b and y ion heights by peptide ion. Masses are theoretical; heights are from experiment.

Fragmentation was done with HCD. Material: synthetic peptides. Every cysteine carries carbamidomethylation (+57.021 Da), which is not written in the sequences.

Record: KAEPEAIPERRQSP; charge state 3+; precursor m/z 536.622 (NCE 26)
```
<116.071, 25> = y1
<200.139, 63> = b2
<203.103, 16> = y2
<322.185, 61> = y5²⁺
<329.182, 156> = b3
<435.233, 23> = y7²⁺
<527.294, 141> = y9²⁺
<555.277, 33> = b5
<591.815, 44> = y10²⁺
<626.314, 30> = b6
<640.341, 973> = y11²⁺
<704.863, 465> = y12²⁺
<739.398, 35> = b7
<740.381, 999> = y13²⁺
```

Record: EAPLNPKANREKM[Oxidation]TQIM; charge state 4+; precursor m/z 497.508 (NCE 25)
```
<150.058, 117> = y1
<201.087, 31> = b2
<263.142, 33> = y2
<488.255, 67> = y12³⁺
<526.269, 92> = y13³⁺
<563.964, 143> = y14³⁺
<596.315, 999> = y15³⁺
<619.305, 15> = y10²⁺
<619.994, 21> = y16³⁺
<731.879, 33> = y12²⁺
<788.900, 23> = y13²⁺
<845.442, 5> = y14²⁺
```

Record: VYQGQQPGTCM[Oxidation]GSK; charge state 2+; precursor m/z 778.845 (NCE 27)
```
<147.113, 11> = y1
<234.145, 8> = y2
<263.139, 105> = b2
<291.166, 28> = y3
<391.198, 127> = b3
<427.181, 20> = y8²⁺
<438.202, 25> = y4
<448.219, 47> = b4
<491.210, 6> = y9²⁺
<555.239, 10> = y10²⁺
<576.278, 89> = b5
<583.750, 9> = y11²⁺
<598.232, 54> = y5
<647.779, 188> = y12²⁺
<699.280, 20> = y6
<704.336, 201> = b6
<729.311, 70> = y13²⁺
<756.302, 50> = y7
<853.354, 999> = y8
<858.410, 5> = b8
<959.458, 9> = b9
<981.413, 113> = y9
<1109.471, 41> = y10
<1166.493, 261> = y11
<1294.551, 52> = y12
<1410.578, 4> = b13
```

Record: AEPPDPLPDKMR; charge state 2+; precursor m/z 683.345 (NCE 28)
```
<175.119, 25> = y1
<201.087, 6> = b2
<298.140, 7> = b3
<428.739, 10> = y7²⁺
<434.254, 32> = y3
<534.779, 29> = y9²⁺
<583.305, 999> = y10²⁺
<646.334, 24> = y5
<759.418, 6> = y6
<856.471, 101> = y7
<971.498, 18> = y8
<1068.551, 47> = y9
<1165.603, 23> = y10
```

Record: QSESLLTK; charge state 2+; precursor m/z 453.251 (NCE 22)
```
<147.113, 433> = y1
<216.098, 111> = b2
<248.160, 920> = y2
<345.705, 23> = y6²⁺
<361.245, 999> = y3
<389.221, 54> = y7²⁺
<474.329, 380> = y4
<561.361, 824> = y5
<690.403, 474> = y6
<777.435, 283> = y7
```

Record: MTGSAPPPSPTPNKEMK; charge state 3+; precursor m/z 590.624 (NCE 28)
```
<147.113, 17> = y1
<233.095, 157> = b2
<278.153, 45> = y2
<290.117, 5> = b3
<373.697, 12> = y6²⁺
<377.149, 22> = b4
<407.196, 5> = y3
<448.186, 42> = b5
<472.747, 36> = y8²⁺
<516.263, 4> = y9²⁺
<545.239, 15> = b6
<564.790, 52> = y10²⁺
<613.316, 204> = y11²⁺
<642.292, 11> = b7
<661.842, 999> = y12²⁺
<697.361, 106> = y13²⁺
<740.877, 40> = y14²⁺
<746.387, 52> = y6
<769.388, 388> = y15²⁺
<819.911, 202> = y16²⁺
<826.376, 5> = b9
<847.434, 10> = y7
<923.429, 4> = b10
<944.487, 71> = y8
<1031.519, 26> = y9
<1128.572, 80> = y10
<1225.625, 82> = y11
<1322.677, 17> = y12
```

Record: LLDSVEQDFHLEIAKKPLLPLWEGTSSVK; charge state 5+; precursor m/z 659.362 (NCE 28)
```
<147.113, 91> = y1
<227.175, 545> = b2
<246.181, 43> = y2
<261.150, 12> = y5²⁺
<333.213, 73> = y3
<342.202, 148> = b3
<420.245, 104> = y4
<429.234, 65> = b4
<447.222, 129> = y8²⁺
<521.293, 101> = y5
<528.303, 29> = b5
<552.290, 193> = y10²⁺
<578.314, 999> = y6
<608.832, 16> = y11²⁺
<707.357, 754> = y7
<713.901, 31> = y13²⁺
<777.948, 17> = y14²⁺
<798.458, 30> = y21³⁺
<836.800, 46> = y22³⁺
<879.486, 41> = y23³⁺
<893.436, 571> = y8
<900.431, 26> = b8
<922.501, 143> = y24³⁺
<934.002, 12> = b16²⁺
<955.523, 41> = y25³⁺
<982.528, 163> = b17²⁺
<984.534, 46> = y26³⁺
<1006.520, 81> = y9
<1016.541, 45> = b27³⁺
<1039.070, 29> = b18²⁺
<1103.573, 169> = y10
<1123.649, 37> = y20²⁺
<1144.138, 39> = b20²⁺
<1254.697, 16> = y22²⁺
<1426.794, 41> = y13
```

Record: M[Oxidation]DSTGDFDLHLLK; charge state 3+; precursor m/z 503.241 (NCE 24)
```
<147.113, 276> = y1
<255.674, 89> = y4²⁺
<260.197, 176> = y2
<263.070, 702> = b2
<312.216, 458> = y5²⁺
<350.102, 141> = b3
<369.729, 117> = y6²⁺
<373.281, 161> = y3
<443.263, 662> = y7²⁺
<451.149, 49> = b4
<500.777, 229> = y8²⁺
<508.171, 29> = b5
<510.340, 306> = y4
<529.287, 995> = y9²⁺
<568.222, 93> = b10²⁺
<579.811, 669> = y10²⁺
<623.198, 280> = b6
<623.327, 999> = y11²⁺
<623.424, 232> = y5
<624.764, 84> = b11²⁺
<680.841, 577> = y12²⁺
<738.451, 320> = y6
<770.266, 13> = b7
<885.293, 117> = b8
<885.519, 141> = y7
<998.377, 19> = b9
<1000.546, 68> = y8
<1057.568, 167> = y9
<1158.615, 23> = y10
```

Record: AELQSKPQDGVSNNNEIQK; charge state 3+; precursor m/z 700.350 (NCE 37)
```
<147.113, 219> = y1
<201.087, 999> = b2
<275.171, 213> = y2
<314.171, 113> = b3
<329.182, 98> = b6²⁺
<388.255, 144> = y3
<517.298, 104> = y4
<631.341, 133> = y5
<673.321, 48> = y12²⁺
<721.847, 178> = y13²⁺
<745.384, 137> = y6
<829.411, 60> = y15²⁺
<859.427, 136> = y7
<946.459, 531> = y8
<949.982, 48> = y17²⁺
<1054.516, 64> = b10
<1102.549, 218> = y10
<1217.576, 111> = y11
<1442.687, 235> = y13
```

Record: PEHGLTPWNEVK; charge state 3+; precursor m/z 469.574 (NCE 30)
```
<147.113, 332> = y1
<182.584, 29> = b3²⁺
<211.095, 90> = b4²⁺
<227.103, 89> = b2
<246.181, 257> = y2
<267.637, 162> = b5²⁺
<318.161, 228> = b6²⁺
<338.177, 28> = y5²⁺
<364.162, 122> = b3
<366.687, 52> = b7²⁺
<375.224, 77> = y3
<386.703, 995> = y6²⁺
<421.183, 288> = b4
<437.227, 98> = y7²⁺
<489.267, 409> = y4
<534.267, 563> = b5
<635.315, 232> = b6
<675.346, 489> = y5
<772.399, 999> = y6
<873.446, 54> = y7
```

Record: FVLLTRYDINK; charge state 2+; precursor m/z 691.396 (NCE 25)
```
<147.113, 999> = y1
<247.144, 426> = b2
<261.156, 301> = y2
<374.240, 404> = y3
<568.327, 310> = y9²⁺
<1008.551, 950> = b8
<1022.563, 386> = y8
<1121.635, 283> = b9
<1135.647, 263> = y9
<1235.678, 278> = b10
```